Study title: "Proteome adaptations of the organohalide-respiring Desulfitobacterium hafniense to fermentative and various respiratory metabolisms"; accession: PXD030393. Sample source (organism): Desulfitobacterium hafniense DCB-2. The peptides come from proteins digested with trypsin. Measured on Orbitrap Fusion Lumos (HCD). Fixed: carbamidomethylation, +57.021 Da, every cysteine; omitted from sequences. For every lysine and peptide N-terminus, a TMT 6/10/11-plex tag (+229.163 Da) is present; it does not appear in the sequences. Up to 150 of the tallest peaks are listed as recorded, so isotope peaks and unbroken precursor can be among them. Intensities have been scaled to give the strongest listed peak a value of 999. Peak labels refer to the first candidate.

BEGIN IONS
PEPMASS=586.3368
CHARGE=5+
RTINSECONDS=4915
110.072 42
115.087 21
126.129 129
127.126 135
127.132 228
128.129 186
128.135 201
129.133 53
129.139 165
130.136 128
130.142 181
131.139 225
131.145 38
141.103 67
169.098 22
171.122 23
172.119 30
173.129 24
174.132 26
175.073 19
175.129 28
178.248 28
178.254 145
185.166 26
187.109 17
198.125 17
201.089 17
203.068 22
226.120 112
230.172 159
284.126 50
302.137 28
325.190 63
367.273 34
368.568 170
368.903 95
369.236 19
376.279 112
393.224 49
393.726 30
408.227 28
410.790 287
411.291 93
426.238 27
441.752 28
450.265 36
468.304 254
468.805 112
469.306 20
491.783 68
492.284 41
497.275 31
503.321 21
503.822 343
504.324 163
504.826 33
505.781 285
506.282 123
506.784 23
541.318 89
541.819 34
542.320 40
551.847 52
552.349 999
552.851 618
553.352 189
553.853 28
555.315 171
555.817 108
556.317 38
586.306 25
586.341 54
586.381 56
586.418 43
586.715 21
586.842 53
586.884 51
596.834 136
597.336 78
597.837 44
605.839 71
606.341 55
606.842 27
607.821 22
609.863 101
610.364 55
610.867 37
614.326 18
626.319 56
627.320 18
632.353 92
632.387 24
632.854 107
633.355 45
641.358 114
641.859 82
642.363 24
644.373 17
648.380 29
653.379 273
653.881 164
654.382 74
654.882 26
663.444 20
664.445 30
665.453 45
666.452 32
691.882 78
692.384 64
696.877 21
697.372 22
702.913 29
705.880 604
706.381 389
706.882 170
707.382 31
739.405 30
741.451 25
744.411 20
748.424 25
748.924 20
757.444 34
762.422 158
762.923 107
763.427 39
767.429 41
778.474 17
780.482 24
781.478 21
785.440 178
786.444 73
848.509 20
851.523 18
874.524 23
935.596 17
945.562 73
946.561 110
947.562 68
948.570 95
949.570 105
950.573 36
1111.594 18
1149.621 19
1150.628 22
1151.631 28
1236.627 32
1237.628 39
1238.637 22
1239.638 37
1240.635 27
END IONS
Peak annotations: 110.072 imm H, 126.129 tag reporter, 127.126 tag reporter, 127.132 tag reporter, 128.129 tag reporter, 128.135 tag reporter, 129.133 tag reporter, 129.139 tag reporter, 130.136 tag reporter, 130.142 tag reporter, 131.139 tag reporter, 131.145 tag reporter, 141.103 int(PA-CO), 169.098 int(PA), 175.073 int(SD-CO), 187.109 int(VS), 198.125 int(PQ-CO), 201.089 int(AE), 203.068 int(SD), 226.120 int(PQ), 230.172 cleaved tag, 284.126 int(DPA), 302.137 int(TAE), 325.190 int(PQV), 367.273 y2(2+), 368.568 y6(3+), 368.903 y6(3+) M+1, 369.236 y6(3+) M+2, 376.279 y1, 393.224 b5(2+), 393.726 b5(2+) M+1, 410.790 y3(2+), 411.291 y3(2+) M+1, 426.238 int(PQVT), 441.752 b6(2+), 468.304 y4(2+), 468.805 y4(2+) M+1, 469.306 y4(2+) M+2, 497.275 int(PQVTA), 503.822 y5(2+), 504.324 y5(2+) M+1, 504.826 y5(2+) M+2, 505.781 b7(2+), 506.282 b7(2+) M+1, 506.784 b7(2+) M+2, 552.349 y6(2+), 552.851 y6(2+) M+1, 553.352 y6(2+) M+2, 553.853 y6(2+) M+3, 555.315 b8(2+), 555.817 b8(2+) M+1, 556.317 b8(2+) M+2, 596.834 b9-H2O(2+), 597.336 b9-H2O(2+) M+1, 597.837 b9-H2O(2+) M+2, 605.839 b9(2+), 606.341 b9(2+) M+1, 606.842 b9(2+) M+2, 609.863 y7(2+), 610.364 y7(2+) M+1, 610.867 y7(2+) M+2, 626.319 int(PQVTAE), 627.320 int(PQVTAE) M+1, 632.353 b10-H2O(2+), 632.387 b4, 632.854 b10-H2O(2+) M+1, 633.355 b10-H2O(2+) M+2, 641.358 b10(2+), 641.859 b10(2+) M+1, 642.363 b10(2+) M+2, 644.373 y8-H2O(2+), 653.379 y8(2+), 653.881 y8(2+) M+1, 654.382 y8(2+) M+2, 654.882 y8(2+) M+3, 696.877 b11-H2O(2+), 697.372 b11-NH3(2+), 702.913 y9(2+), 705.880 b11(2+), 706.381 b11(2+) M+1, 706.882 b11(2+) M+2, 707.382 b11(2+) M+3, 757.444 a5, 762.422 b12(2+), 762.923 b12(2+) M+1, 763.427 b12(2+) M+2, 767.429 b5-H2O, 785.440 b5, 786.444 b5 M+1, 935.596 y4
Putative peptide: LTTSH(ox)PQVTAELVSDPADSKK
Posterior probability: 70%
Alternatives: another sequence or form (prob. 30%)
Precursor neutral mass: 2926.648 Da